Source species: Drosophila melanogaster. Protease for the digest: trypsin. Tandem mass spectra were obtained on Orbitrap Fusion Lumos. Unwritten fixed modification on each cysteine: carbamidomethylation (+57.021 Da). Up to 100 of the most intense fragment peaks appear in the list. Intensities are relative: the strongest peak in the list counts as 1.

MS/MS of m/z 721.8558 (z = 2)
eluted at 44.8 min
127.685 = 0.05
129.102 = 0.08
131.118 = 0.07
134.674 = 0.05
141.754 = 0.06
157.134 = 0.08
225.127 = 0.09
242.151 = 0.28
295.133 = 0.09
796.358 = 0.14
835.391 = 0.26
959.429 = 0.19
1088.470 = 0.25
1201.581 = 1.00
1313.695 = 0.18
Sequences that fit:
1. LQLEYEYEVEK (strong)
Formula: C66H99N13O23
Precursor error: -0.4 ppm
Intensity explained: 70%
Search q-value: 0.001
Source protein: Protein MAK16 homolog (Rbm13, Q9W3B2)
Position in protein: 325-335
Species: Drosophila melanogaster
Neutral mass: 1441.697 Da
Residues the ladder does not order: L1-Q2, E6-K11
Fragment assignments: 129.102 (y1-18), 225.127 (b2-17), 242.151 (b2), 796.358 (y6), 959.429 (y7), 1088.470 (y8), 1201.581 (y9)